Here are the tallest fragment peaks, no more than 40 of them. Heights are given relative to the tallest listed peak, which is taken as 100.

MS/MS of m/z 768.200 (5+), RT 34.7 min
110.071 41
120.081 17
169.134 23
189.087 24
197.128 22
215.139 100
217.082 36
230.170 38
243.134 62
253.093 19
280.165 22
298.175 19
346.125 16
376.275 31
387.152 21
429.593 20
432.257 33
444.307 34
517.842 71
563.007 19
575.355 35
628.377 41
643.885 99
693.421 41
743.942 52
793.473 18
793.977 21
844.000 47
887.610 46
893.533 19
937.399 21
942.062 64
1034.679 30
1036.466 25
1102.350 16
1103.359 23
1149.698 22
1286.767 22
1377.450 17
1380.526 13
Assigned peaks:
m/z 110.071: imm H
m/z 120.081: imm F
m/z 169.134: int(VP-CO)
m/z 189.087: int(ES-CO)
m/z 197.128: int(VP)
m/z 215.139: a2
m/z 217.082: int(ES)
m/z 230.170: whole tag
m/z 243.134: b2
m/z 253.093: int(HD)
m/z 280.165: int(PVT-H2O)
m/z 298.175: int(PVT)
m/z 346.125: int(ESE)
m/z 376.275: y1
m/z 429.593: y7^3
m/z 444.307: y4^2
m/z 517.842: y5^2
m/z 563.007: y11^3
m/z 575.355: y6^2
m/z 628.377: y13^3
m/z 643.885: y7^2
m/z 693.421: y8^2
m/z 743.942: y9^2
m/z 793.473: y10^2
m/z 793.977: y10^2 iso1
m/z 844.000: y11^2
m/z 887.610: y4
m/z 893.533: y12^2
m/z 942.062: y13^2
m/z 1034.679: y5
m/z 1149.698: y6
m/z 1286.767: y7
Suggested sequence: LESEETMVLEAHDAQGDVPVTVTVHDFPGK[TMT6plex]K[TMT6plex]
Estimated confidence: probable, 90%
Molecular formula: C163[13C]8H272N40[15N]2O55S | Cleavages seen: 12 of 30 | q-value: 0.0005 | Source protein: Complement C3 (C3, P01024) | Protein's organism: Homo sapiens | Measured neutral mass: 3835.964 Da | Residues the ladder does not order: L1-E2, S3-V18, P28-K30

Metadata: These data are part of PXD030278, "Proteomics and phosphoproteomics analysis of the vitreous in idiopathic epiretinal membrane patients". The sample material stems from Homo sapiens. Experimental condition: material: vitreous humor. Digested with trypsin. Measured on Orbitrap Exploris 480 (HCD).